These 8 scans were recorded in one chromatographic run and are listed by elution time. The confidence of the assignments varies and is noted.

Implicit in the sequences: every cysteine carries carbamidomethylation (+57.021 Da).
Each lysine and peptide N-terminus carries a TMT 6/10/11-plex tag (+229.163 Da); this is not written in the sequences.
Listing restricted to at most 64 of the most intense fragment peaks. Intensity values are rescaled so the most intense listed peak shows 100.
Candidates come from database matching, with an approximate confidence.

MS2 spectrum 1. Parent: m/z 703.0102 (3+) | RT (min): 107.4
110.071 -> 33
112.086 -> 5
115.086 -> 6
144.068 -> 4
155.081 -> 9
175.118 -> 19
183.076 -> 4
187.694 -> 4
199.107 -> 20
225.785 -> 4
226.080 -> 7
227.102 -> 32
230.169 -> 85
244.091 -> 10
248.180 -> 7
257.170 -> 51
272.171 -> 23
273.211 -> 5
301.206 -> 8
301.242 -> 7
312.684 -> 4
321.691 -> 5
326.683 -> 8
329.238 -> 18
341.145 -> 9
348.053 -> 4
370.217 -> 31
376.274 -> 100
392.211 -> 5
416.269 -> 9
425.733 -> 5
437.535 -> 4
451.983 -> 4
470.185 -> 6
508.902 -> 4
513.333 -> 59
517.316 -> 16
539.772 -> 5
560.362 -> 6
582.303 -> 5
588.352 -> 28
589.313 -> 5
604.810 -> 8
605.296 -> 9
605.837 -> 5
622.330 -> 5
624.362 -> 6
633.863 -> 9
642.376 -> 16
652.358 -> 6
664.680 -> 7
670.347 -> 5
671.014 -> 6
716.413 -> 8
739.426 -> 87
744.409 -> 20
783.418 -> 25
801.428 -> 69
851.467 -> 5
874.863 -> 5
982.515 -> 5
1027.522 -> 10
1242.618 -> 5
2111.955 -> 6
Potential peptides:
* VSTASS[+79.9663]GPENEPEHK (confidence 60%)
* VSTAS[+79.9663]SGPENEPEHK (confidence 35%)
Matched peaks for the leading candidate:
110.071,imm H
155.081,int(GP)
199.107,int(PE-CO)
226.080,int(EN-H2O)
227.102,int(PE)
230.169,tag ion
244.091,int(EN)
257.170,y2^2+
301.242,a1
312.684,y3-H2O^2+
321.691,y3^2+
329.238,b1
341.145,int(PEN)
370.217,y4^2+
376.274,y1
416.269,b2
425.733,y5-H2O^2+
470.185,int(PENE)
513.333,y2
517.316,b3
560.362,a4
588.352,b4
604.810,y8^2+
624.362,y3-H2O
642.376,y3
670.347,precursor-H3PO4^3+
739.426,y4
744.409,b6-H3PO4
801.428,b7-H3PO4
982.515,y6
1027.522,b9-H3PO4

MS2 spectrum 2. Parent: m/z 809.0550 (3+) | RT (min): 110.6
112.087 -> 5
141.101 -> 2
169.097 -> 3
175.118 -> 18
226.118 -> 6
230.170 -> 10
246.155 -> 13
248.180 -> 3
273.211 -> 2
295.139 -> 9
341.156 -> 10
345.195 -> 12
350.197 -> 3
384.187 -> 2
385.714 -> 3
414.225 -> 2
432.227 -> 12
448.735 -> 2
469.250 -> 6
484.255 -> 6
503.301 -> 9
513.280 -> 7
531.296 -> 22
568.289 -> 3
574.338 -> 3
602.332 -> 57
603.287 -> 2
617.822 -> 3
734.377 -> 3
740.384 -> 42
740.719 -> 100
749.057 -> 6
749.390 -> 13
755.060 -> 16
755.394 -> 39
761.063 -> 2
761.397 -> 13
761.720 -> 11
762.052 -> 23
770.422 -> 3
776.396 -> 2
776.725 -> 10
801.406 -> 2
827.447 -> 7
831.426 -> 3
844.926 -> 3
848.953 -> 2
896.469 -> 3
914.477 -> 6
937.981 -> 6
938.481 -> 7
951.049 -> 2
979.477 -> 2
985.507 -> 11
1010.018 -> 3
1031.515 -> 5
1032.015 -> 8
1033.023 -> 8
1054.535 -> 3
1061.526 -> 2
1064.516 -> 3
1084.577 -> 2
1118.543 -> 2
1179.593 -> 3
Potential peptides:
* DSVAPAGSAVGGGGAGAM[+15.9949]RPTS[+79.9663]AR (confidence 75%)
* DSVAPAGSAVGGGGAGAM[+15.9949]RPT[+79.9663]SAR (confidence 25%)
Matched peaks for the leading candidate:
112.087,imm R-NH3
175.118,y1
226.118,int(PAG)
230.170,tag ion
246.155,y2
345.195,b1
384.187,y6^2+
432.227,b2
503.301,a3
513.280,b3-H2O
531.296,b3
574.338,a4
602.332,b4
770.422,b6
776.396,precursor-H3PO4^3+
827.447,b7
896.469,b8-H2O
914.477,b8
985.507,b9
1084.577,b10

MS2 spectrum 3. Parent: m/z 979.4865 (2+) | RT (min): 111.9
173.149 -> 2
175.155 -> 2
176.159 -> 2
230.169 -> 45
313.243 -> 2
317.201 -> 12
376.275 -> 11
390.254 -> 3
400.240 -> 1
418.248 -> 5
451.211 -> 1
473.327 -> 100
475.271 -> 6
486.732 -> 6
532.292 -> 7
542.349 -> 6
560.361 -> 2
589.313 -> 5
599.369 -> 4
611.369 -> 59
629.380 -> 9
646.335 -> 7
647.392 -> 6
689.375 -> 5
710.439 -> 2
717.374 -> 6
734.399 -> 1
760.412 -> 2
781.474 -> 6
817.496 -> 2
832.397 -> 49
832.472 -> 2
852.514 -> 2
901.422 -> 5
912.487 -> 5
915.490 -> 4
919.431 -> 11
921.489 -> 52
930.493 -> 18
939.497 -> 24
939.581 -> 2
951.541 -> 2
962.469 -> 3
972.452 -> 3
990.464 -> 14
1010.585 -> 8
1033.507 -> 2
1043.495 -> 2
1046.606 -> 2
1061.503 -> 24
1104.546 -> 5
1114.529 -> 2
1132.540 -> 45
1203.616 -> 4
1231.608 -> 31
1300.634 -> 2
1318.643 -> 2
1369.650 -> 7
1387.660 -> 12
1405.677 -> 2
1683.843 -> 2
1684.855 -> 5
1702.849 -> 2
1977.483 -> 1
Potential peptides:
* STGGGGADSAAAVSS[+79.9663]PK (confidence 90%)
* STGGGGADSAAAVS[+79.9663]SPK (confidence 5%)
Calculated mass: 1956.9559 Da; Mass error: +1.3 ppm; Matched intensity: 69%; Backbone bonds with an ion: 16 of 16; Order taken from the database: none
Matched peaks for the leading candidate:
230.169,tag ion
317.201,b1
376.275,y1
390.254,a2
400.240,b2-H2O
418.248,b2
473.327,y2
475.271,b3
532.292,b4
542.349,y3-H3PO4
589.313,b5
629.380,y4-H3PO4
646.335,b6
689.375,a7
717.374,b7
832.397,b8
901.422,b9-H2O
919.431,b9
930.493,precursor-H3PO4^2+
962.469,a10
972.452,b10-H2O
990.464,b10
1033.507,a11
1043.495,b11-H2O
1061.503,b11
1104.546,a12
1114.529,b12-H2O
1132.540,b12
1203.616,a13
1231.608,b13
1300.634,b14-H2O
1318.643,b14
1369.650,y12
1387.660,b15-H3PO4

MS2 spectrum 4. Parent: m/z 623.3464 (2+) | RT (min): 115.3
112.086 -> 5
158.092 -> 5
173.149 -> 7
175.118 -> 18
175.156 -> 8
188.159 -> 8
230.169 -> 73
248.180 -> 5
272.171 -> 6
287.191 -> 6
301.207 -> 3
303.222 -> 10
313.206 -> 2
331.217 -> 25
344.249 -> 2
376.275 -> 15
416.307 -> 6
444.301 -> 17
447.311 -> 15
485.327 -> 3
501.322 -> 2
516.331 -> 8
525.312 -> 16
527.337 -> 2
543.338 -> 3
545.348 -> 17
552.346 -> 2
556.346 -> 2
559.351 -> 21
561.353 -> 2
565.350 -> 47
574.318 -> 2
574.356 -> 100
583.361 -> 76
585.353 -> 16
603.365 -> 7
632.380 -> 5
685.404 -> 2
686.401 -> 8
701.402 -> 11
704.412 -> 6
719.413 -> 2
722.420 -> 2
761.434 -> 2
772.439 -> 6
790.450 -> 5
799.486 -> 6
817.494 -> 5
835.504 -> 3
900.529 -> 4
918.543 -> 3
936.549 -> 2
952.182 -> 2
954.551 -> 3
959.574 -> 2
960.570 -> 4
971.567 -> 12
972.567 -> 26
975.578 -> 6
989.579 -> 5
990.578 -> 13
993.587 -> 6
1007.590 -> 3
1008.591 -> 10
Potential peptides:
* TLTSS[+79.9663]AK (confidence 98%)
Calculated mass: 1244.6783 Da; Mass error: -0.1 ppm; Matched intensity: 45%; Backbone bonds with an ion: 6 of 6; Order taken from the database: none
Matched peaks:
230.169,tag ion
303.222,a1
331.217,b1
376.275,y1
416.307,a2
444.301,b2
447.311,y2
516.331,y3-H3PO4
527.337,b3-H2O
545.348,b3
574.356,precursor-H3PO4^2+
603.365,y4-H3PO4
632.380,b4
701.402,b5-H3PO4
704.412,y5-H3PO4
772.439,b6-H3PO4
817.494,y6-H3PO4

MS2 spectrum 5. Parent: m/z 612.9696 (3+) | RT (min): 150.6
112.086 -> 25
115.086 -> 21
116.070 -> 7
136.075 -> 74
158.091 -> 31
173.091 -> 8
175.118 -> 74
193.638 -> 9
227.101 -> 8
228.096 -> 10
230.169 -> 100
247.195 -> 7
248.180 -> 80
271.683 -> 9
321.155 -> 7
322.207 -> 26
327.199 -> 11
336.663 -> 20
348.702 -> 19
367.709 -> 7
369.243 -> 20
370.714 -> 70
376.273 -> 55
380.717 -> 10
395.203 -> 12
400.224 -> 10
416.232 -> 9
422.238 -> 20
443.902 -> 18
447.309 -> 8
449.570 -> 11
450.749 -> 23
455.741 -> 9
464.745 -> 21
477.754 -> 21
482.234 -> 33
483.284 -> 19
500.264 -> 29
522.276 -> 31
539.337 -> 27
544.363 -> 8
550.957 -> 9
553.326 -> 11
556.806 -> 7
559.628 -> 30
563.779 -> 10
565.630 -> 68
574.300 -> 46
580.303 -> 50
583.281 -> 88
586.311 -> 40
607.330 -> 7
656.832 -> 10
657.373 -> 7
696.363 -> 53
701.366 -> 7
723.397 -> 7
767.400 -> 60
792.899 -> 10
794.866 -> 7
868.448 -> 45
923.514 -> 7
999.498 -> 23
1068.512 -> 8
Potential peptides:
* RPST[+79.9663]SMTALTSGYR (confidence 45%)
* RPSTS[+79.9663]MTALTSGYR (confidence 40%)
* RPS[+79.9663]TSMTALTSGYR (confidence 10%)
Matched peaks for the leading candidate:
112.086,imm R-NH3
136.075,imm Y
158.091,y1-NH3
173.091,int(TA)
175.118,y1
193.638,b1^2+
230.169,tag ion
321.155,y2-NH3
327.199,b4-H3PO4^2+
370.714,b5-H3PO4^2+
395.203,y3
482.234,y4
522.276,b8-H3PO4^2+
553.326,b3-NH3
580.303,precursor-H3PO4^3+
583.281,y5
696.363,y6
701.366,b12-H3PO4^2+
767.400,y7
868.448,y8
999.498,y9
1068.512,y10-H2O

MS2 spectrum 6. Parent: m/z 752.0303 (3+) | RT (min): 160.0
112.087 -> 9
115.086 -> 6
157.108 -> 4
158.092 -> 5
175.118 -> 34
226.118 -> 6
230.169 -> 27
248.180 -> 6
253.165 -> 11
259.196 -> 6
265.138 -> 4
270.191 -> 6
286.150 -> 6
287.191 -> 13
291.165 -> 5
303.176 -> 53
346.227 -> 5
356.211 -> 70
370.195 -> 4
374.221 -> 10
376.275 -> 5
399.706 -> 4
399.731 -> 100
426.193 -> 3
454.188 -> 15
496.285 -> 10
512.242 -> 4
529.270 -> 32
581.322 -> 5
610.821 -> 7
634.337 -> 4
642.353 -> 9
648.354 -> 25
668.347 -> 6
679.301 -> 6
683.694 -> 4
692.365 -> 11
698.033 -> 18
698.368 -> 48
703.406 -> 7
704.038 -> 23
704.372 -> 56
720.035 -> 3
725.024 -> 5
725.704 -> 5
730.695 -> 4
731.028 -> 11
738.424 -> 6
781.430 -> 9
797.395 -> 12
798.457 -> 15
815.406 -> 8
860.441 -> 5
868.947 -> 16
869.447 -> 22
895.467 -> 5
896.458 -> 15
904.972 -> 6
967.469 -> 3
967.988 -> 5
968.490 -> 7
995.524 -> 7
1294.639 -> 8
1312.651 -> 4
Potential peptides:
* GS[+79.9663]PQTDM[+15.9949]SLVDLRPEQR (confidence 99%)
Calculated mass: 2253.0664 Da; Mass error: +1.2 ppm; Matched intensity: 57%; Backbone bonds with an ion: 7 of 16; Order taken from the database: P3-Q4, T5-D11, L12-R13, P14-E15
Matched peaks:
112.087,imm R-NH3
157.108,y1-H2O
158.092,y1-NH3
175.118,y1
226.118,int(PQ)
230.169,tag ion
259.196,a1
265.138,y4^2+
270.191,int(LR)
286.150,y2-NH3
287.191,b1
303.176,y2
356.211,b2-H3PO4
399.731,y6^2+
426.193,a2
454.188,b2
496.285,int(LRPE)
512.242,y4-NH3
529.270,y4
581.322,b4-H3PO4
668.347,y5-NH3
679.301,b4
730.695,precursor-CH4SO^3+
731.028,precursor-CH4SO^3+ isotope
781.430,y6-NH3
797.395,b6-H3PO4
798.457,y6
895.467,y7-H2O
896.458,y7-NH3
995.524,y8-NH3

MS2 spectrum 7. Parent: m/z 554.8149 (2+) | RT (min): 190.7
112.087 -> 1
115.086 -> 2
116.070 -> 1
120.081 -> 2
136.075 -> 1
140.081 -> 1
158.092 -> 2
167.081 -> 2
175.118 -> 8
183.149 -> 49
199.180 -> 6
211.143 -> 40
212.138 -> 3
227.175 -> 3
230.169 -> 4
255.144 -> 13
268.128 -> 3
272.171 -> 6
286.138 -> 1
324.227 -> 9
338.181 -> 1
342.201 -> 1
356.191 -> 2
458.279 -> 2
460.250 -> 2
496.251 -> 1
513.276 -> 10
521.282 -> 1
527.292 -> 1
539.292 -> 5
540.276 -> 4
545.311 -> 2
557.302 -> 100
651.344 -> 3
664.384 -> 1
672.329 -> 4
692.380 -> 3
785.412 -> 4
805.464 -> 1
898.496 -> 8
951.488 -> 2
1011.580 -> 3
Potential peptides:
* LDSFLER (confidence 90%)
Calculated mass: 1107.6127 Da; Mass error: +2.3 ppm; Matched intensity: 9%; Backbone bonds with an ion: 5 of 6; Order taken from the database: L1-D2
Matched peaks:
112.087,imm R-NH3
120.081,imm F
158.092,y1-NH3
175.118,y1
230.169,tag ion
458.279,b2
545.311,b3
651.344,y5
664.384,a4
692.380,b4
805.464,b5

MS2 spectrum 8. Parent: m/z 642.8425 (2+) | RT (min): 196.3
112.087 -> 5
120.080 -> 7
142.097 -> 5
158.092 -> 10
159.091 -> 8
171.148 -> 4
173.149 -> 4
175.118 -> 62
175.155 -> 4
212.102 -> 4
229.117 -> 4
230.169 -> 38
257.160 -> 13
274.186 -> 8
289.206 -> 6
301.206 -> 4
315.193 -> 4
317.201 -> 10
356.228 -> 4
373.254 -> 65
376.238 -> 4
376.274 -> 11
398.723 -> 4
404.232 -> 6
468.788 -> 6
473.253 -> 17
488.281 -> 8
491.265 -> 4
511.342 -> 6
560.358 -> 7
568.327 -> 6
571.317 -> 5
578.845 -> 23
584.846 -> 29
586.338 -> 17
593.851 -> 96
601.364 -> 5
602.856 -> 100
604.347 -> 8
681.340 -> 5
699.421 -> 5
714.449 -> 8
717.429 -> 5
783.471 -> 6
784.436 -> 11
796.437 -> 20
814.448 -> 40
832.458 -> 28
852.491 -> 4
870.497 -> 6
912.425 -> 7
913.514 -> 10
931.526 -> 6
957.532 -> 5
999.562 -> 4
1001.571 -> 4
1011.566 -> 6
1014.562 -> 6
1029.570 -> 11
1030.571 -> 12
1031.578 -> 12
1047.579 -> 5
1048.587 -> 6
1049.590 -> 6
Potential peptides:
* SSS[+79.9663]LLDVVR (confidence 98%)
Calculated mass: 1283.6689 Da; Mass error: +1.2 ppm; Matched intensity: 53%; Backbone bonds with an ion: 8 of 8; Order taken from the database: none
Matched peaks:
112.087,imm R-NH3
158.092,y1-NH3
175.118,y1
229.117,int(LD)
230.169,tag ion
257.160,y2-NH3
274.186,y2
289.206,a1
317.201,b1
356.228,y3-NH3
373.254,y3
376.238,a2
404.232,b2
473.253,b3-H3PO4
488.281,y4
586.338,b4-H3PO4
593.851,precursor-H3PO4^2+
601.364,y5
699.421,b5-H3PO4
714.449,y6
783.471,y7-H3PO4
814.448,b6-H3PO4
870.497,y8-H3PO4
912.425,b6
913.514,b7-H3PO4

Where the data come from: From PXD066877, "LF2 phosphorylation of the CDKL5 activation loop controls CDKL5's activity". This sample is of Chlamydomonas reinhardtii origin. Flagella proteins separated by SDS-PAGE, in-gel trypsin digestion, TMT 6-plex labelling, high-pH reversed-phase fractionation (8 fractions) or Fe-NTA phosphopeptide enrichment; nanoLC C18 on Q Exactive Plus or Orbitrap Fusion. Cleaved with trypsin. MS2 fragmentation method: HCD.